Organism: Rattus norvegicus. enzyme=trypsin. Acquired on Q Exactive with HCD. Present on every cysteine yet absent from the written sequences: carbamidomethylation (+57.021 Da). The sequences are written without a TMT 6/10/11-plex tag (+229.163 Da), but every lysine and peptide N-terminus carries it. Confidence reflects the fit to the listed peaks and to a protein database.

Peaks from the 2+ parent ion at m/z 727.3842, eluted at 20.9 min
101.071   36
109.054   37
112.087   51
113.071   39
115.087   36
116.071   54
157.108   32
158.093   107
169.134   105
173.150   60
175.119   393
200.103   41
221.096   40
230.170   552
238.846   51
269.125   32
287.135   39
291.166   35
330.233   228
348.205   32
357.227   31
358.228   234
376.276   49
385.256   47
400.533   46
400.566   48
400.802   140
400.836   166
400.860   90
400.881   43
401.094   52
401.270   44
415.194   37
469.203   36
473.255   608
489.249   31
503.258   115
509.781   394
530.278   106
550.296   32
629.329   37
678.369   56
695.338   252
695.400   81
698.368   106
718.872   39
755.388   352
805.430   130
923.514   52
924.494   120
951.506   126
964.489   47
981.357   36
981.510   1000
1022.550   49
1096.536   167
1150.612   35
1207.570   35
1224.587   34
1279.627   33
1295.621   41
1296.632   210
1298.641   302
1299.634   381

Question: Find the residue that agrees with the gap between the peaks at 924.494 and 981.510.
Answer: Peak-to-peak difference 57.016; matches glycine (G), residue mass 57.021.

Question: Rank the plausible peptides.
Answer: QDGPAGPVAQER
Confidence in the match: 99%
Also possible: none found

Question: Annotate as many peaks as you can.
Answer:
mz,ion
101.07,immonium Q
112.09,immonium R-NH3
157.11,y1-H2O
158.09,y1-NH3
175.12,y1
200.10,internal-AQ
230.17,intact tag
287.14,y2-NH3
330.23,a1
358.23,b1
415.19,y3-NH3
473.26,b2
503.26,y4
530.28,b3
698.37,b5
718.87,p-NH3++
755.39,b6
923.51,a8
924.49,y9
951.51,b8
964.49,y10-NH3
981.51,y10
1022.55,b9
1096.54,y11
1150.61,b10

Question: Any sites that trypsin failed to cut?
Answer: No missed sites.

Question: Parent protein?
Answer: P2Y purinoceptor 6 (P2ry6, Q63371), residues 222 to 233.